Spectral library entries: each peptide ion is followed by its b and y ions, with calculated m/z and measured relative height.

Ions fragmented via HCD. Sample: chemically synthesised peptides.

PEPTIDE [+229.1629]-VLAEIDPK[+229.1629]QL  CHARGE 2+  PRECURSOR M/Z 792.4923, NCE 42
#1 Mz:329.239; RelativeIntensity:65; assignment:b1
#2 Mz:442.323; RelativeIntensity:37; assignment:b2
#3 Mz:513.360; RelativeIntensity:25; assignment:b3
#4 Mz:617.418; RelativeIntensity:10; assignment:y3
#5 Mz:642.402; RelativeIntensity:36; assignment:b4
#6 Mz:662.916; RelativeIntensity:3; assignment:b8++
#7 Mz:714.471; RelativeIntensity:100; assignment:y4
#8 Mz:726.945; RelativeIntensity:1; assignment:b9++
#9 Mz:755.486; RelativeIntensity:8; assignment:b5
#10 Mz:829.498; RelativeIntensity:7; assignment:y5
#11 Mz:870.513; RelativeIntensity:39; assignment:b6
#12 Mz:942.582; RelativeIntensity:2; assignment:y6
#13 Mz:1071.625; RelativeIntensity:2; assignment:y7
#14 Mz:1142.662; RelativeIntensity:3; assignment:y8
#15 Mz:1255.746; RelativeIntensity:1; assignment:y9

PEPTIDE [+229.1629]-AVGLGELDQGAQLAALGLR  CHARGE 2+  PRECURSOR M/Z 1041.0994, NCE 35
#1 Mz:175.119; RelativeIntensity:33; assignment:y1
#2 Mz:301.207; RelativeIntensity:78; assignment:b1
#3 Mz:345.224; RelativeIntensity:15; assignment:y3
#4 Mz:400.276; RelativeIntensity:59; assignment:b2
#5 Mz:457.297; RelativeIntensity:48; assignment:b3
#6 Mz:458.309; RelativeIntensity:15; assignment:y4
#7 Mz:529.346; RelativeIntensity:15; assignment:y5
#8 Mz:570.381; RelativeIntensity:37; assignment:b4
#9 Mz:600.383; RelativeIntensity:15; assignment:y6
#10 Mz:627.403; RelativeIntensity:19; assignment:b5
#11 Mz:713.467; RelativeIntensity:15; assignment:y7
#12 Mz:756.445; RelativeIntensity:41; assignment:b6
#13 Mz:841.525; RelativeIntensity:11; assignment:y8
#14 Mz:869.529; RelativeIntensity:22; assignment:b7
#15 Mz:912.562; RelativeIntensity:7; assignment:y9
#16 Mz:969.584; RelativeIntensity:22; assignment:y10
#17 Mz:984.556; RelativeIntensity:67; assignment:b8
#18 Mz:1097.643; RelativeIntensity:100; assignment:y11
#19 Mz:1112.615; RelativeIntensity:15; assignment:b9
#20 Mz:1169.636; RelativeIntensity:11; assignment:b10
#21 Mz:1212.670; RelativeIntensity:30; assignment:y12
#22 Mz:1240.673; RelativeIntensity:15; assignment:b11
#23 Mz:1325.754; RelativeIntensity:26; assignment:y13
#24 Mz:1368.732; RelativeIntensity:15; assignment:b12
#25 Mz:1454.796; RelativeIntensity:11; assignment:y14
#26 Mz:1481.816; RelativeIntensity:7; assignment:b13
#27 Mz:1511.818; RelativeIntensity:44; assignment:y15
#28 Mz:1552.853; RelativeIntensity:7; assignment:b14
#29 Mz:1623.890; RelativeIntensity:4; assignment:b15
#30 Mz:1624.902; RelativeIntensity:11; assignment:y16
#31 Mz:1681.923; RelativeIntensity:44; assignment:y17
#32 Mz:1780.992; RelativeIntensity:22; assignment:y18
#33 Mz:1907.080; RelativeIntensity:7; assignment:b18

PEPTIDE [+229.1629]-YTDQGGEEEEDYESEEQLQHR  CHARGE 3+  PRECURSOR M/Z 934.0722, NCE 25
#1 Mz:175.119; RelativeIntensity:50; assignment:y1
#2 Mz:312.178; RelativeIntensity:50; assignment:y2
#3 Mz:440.236; RelativeIntensity:100; assignment:y3
#4 Mz:513.752; RelativeIntensity:50; assignment:y8++
#5 Mz:609.308; RelativeIntensity:100; assignment:b3
#6 Mz:659.805; RelativeIntensity:100; assignment:y10++
#7 Mz:737.367; RelativeIntensity:50; assignment:b4
#8 Mz:810.422; RelativeIntensity:50; assignment:y6
#9 Mz:980.452; RelativeIntensity:100; assignment:b7
#10 Mz:1026.496; RelativeIntensity:100; assignment:y8
#11 Mz:1096.454; RelativeIntensity:50; assignment:y18++
#12 Mz:1109.495; RelativeIntensity:100; assignment:b8
#13 Mz:1155.539; RelativeIntensity:100; assignment:y9
#14 Mz:1238.537; RelativeIntensity:50; assignment:b9
#15 Mz:1482.607; RelativeIntensity:100; assignment:b11